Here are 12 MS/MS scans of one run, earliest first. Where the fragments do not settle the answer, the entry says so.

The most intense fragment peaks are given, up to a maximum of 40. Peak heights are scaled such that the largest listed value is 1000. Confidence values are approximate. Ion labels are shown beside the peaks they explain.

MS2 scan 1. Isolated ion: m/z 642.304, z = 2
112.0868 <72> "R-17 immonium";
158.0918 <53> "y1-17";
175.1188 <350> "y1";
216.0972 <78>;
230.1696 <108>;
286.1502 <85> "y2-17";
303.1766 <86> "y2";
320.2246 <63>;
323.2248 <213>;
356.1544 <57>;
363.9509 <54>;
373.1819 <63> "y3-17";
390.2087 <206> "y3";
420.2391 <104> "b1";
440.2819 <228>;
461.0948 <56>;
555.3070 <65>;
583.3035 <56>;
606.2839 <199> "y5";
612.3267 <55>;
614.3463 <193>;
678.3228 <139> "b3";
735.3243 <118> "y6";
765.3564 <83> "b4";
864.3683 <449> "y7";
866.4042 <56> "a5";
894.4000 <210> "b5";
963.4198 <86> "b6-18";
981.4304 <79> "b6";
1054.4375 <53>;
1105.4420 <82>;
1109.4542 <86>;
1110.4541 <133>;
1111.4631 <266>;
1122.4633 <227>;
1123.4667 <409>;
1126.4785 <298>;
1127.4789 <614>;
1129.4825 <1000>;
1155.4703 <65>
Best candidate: (+304.21)-DEESESQR
Confidence: firm, 99%
Competing matches: none in contention

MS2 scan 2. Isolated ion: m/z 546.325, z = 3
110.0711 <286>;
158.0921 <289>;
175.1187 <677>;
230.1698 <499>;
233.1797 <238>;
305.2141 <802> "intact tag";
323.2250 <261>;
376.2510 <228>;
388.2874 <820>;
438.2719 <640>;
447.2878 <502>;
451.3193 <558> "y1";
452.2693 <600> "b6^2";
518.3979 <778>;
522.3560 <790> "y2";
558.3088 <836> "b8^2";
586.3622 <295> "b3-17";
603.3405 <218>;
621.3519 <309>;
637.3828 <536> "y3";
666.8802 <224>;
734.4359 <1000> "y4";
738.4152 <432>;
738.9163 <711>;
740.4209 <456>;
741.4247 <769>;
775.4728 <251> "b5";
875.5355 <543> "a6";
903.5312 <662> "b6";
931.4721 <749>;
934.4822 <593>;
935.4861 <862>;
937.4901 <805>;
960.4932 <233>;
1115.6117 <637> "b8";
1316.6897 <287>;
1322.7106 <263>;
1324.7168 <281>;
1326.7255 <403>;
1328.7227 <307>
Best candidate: (+304.21)-RAAATQPDAK(+304.21)
Confidence: firm, 98%
Competing matches: none in contention
Organism: Homo sapiens

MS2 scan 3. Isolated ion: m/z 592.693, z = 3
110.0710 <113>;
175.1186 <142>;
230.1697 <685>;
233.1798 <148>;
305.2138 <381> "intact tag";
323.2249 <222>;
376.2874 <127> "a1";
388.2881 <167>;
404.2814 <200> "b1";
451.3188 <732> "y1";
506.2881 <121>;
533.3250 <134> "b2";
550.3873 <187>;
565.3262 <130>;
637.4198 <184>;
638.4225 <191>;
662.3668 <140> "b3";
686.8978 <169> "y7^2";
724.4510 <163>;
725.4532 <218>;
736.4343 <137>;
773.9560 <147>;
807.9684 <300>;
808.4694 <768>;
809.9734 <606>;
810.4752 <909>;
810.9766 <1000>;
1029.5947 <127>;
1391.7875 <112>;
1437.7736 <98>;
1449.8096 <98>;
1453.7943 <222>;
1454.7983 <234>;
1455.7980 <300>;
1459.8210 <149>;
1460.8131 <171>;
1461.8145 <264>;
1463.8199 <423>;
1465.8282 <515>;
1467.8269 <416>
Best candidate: (+304.21)-VEESGSK(+304.21)K(+304.21)
Confidence: good, 90%
Competing matches: none in contention
Organism: Homo sapiens

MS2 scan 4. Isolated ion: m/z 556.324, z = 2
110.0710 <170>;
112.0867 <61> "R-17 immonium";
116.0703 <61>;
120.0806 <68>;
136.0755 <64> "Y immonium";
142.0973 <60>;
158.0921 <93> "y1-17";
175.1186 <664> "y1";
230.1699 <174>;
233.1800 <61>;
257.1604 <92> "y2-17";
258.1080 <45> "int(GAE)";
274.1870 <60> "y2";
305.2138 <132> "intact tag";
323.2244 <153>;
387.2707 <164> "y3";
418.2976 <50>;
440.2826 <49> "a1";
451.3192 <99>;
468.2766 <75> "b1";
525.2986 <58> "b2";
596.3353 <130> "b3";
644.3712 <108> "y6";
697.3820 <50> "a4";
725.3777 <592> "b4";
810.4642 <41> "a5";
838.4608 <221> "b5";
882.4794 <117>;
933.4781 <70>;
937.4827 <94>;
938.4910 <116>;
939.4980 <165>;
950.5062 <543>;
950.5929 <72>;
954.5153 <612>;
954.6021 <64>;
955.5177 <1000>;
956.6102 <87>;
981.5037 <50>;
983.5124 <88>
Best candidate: (+304.21)-YGAEIVR
Confidence: firm, 99%
Competing matches: none in contention
Organism: Homo sapiens

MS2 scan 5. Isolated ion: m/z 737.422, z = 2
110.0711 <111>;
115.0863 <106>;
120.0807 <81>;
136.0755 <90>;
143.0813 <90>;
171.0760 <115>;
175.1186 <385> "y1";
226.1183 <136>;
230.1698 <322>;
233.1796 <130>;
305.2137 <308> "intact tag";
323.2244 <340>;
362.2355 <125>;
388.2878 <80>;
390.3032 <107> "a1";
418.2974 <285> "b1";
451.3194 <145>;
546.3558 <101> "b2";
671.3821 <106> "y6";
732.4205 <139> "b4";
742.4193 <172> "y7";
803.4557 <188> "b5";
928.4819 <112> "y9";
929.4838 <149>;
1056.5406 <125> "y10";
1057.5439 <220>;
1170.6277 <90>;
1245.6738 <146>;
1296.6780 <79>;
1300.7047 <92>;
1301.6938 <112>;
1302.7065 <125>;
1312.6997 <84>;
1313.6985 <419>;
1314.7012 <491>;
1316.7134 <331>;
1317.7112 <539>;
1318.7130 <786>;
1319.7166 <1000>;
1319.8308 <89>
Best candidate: (+304.21)-LQGEAPQSALR
Confidence: firm, 99%
Competing matches: none in contention
Organism: Homo sapiens

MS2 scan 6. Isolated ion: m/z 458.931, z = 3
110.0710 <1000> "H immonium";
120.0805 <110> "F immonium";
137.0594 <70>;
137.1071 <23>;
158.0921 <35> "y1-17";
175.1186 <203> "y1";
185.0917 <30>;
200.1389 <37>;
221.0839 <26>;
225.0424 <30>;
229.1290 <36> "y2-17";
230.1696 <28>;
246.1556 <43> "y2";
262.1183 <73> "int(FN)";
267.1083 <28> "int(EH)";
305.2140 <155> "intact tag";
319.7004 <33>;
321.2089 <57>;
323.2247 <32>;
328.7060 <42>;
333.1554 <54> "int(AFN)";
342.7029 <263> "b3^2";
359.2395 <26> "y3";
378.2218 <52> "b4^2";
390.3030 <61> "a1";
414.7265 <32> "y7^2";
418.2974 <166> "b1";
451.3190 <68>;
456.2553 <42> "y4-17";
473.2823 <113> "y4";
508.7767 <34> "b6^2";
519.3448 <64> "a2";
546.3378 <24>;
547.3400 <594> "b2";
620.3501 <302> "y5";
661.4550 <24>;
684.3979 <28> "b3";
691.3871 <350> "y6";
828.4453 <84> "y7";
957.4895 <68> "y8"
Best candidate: (+304.21)-LEHAFNIAR
Confidence: firm, 99%
Competing matches: none in contention
Organism: Homo sapiens

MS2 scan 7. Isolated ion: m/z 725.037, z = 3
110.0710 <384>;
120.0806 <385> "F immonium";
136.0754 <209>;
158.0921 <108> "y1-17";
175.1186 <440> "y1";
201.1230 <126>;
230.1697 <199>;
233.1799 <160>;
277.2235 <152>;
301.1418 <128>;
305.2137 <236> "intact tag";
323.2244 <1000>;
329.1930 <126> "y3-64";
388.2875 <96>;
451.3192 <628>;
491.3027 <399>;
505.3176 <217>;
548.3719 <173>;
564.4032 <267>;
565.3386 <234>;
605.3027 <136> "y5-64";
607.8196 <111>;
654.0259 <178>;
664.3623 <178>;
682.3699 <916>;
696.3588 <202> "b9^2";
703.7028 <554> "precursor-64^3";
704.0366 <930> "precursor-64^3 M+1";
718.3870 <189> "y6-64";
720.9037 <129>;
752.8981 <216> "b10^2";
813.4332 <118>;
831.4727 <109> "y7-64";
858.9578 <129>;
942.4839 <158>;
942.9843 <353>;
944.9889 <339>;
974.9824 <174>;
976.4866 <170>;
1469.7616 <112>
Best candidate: (+304.21)-DRPM(+15.99)EESLLLFEAM(+15.99)R
Confidence: tentative, 60%
Competing matches: something unlisted, tentative, 40%

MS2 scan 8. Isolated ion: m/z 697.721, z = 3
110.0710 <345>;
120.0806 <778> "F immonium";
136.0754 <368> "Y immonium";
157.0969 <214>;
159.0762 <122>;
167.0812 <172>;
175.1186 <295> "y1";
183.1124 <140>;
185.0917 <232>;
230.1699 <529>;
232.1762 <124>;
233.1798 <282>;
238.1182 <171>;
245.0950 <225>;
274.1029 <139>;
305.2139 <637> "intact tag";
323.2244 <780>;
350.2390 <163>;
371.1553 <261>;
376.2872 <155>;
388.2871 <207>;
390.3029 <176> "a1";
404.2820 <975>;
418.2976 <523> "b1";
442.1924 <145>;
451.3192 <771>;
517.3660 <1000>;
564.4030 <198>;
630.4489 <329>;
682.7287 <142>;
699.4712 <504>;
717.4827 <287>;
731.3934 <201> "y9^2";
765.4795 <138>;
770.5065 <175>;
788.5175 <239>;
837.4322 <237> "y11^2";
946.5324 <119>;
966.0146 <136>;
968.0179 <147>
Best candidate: (+304.21)-LPDGYEFK(+304.21)FPNR
Confidence: good, 90%
Competing matches: none in contention
Organism: Homo sapiens

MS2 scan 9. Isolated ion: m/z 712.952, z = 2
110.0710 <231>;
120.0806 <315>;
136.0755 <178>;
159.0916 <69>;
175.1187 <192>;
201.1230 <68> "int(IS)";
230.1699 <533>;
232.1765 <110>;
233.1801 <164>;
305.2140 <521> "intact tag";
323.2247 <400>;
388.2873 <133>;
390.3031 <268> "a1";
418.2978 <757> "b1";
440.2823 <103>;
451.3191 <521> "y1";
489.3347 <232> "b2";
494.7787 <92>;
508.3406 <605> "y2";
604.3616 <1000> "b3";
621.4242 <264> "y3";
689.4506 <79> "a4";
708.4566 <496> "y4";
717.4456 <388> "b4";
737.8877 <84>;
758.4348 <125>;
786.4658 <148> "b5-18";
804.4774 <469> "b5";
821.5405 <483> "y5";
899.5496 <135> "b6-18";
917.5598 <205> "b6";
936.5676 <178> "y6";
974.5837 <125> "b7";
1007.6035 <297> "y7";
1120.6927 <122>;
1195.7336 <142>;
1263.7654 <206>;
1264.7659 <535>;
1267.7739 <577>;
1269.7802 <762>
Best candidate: (+304.21)-LADISLGK(+304.21)
Confidence: firm, 99%
Competing matches: none in contention
Organism: Homo sapiens

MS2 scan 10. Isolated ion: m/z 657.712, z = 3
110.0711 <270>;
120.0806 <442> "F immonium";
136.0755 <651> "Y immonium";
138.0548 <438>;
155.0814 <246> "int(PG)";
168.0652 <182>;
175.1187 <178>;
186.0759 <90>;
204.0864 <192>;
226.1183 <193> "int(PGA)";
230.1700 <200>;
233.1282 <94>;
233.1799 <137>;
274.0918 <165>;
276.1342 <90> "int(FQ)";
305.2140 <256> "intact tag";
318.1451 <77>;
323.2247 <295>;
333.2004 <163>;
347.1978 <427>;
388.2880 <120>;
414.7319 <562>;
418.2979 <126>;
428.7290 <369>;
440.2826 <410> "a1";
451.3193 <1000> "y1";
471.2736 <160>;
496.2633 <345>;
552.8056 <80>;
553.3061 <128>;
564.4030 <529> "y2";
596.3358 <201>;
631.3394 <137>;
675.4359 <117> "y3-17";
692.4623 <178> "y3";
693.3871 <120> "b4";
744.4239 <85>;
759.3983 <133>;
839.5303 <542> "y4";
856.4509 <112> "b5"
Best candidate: (+304.21)-YPGAYYIFQIK(+304.21)
Confidence: firm, 99%
Competing matches: none in contention
Organism: Homo sapiens

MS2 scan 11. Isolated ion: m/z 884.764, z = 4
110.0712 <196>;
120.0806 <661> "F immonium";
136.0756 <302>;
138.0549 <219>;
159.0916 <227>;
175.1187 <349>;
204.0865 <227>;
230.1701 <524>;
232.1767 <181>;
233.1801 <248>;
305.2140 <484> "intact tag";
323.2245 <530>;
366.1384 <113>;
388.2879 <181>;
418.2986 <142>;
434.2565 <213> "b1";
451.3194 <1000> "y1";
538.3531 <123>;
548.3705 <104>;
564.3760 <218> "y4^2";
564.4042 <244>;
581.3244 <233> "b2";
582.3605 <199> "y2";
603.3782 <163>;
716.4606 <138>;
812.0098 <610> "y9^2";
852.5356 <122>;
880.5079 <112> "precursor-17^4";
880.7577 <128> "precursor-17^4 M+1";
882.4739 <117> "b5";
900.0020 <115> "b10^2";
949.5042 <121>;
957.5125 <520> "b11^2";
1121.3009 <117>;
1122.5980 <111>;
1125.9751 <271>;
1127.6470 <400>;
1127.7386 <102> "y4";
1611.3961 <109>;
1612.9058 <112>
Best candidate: (+304.21)-EFPGFLENQK(+304.21)DPLAVDK(+304.21)IMK(+304.21)
Confidence: good, 90%
Competing matches: none in contention
Organism: Homo sapiens

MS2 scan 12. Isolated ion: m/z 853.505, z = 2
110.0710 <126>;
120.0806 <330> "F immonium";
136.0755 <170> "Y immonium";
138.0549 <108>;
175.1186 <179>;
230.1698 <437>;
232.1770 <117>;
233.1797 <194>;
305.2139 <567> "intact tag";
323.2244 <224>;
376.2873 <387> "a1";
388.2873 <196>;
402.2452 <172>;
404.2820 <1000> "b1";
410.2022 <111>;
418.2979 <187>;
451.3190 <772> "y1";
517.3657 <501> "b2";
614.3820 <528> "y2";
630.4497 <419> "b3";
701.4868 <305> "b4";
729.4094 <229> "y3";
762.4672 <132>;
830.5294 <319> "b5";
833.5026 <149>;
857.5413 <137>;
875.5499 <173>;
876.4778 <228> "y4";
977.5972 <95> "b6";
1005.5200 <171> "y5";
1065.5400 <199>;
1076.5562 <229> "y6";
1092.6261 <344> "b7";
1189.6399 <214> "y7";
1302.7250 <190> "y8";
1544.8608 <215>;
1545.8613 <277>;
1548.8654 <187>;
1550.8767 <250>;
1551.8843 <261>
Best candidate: (+304.21)-VILAEFDYK(+304.21)
Confidence: firm, 99%
Competing matches: none in contention
Organism: Homo sapiens

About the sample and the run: The sample was taken from Homo sapiens. Proteolytic enzyme: trypsin. Spectra from Orbitrap Exploris 480, fragmentation method HCD.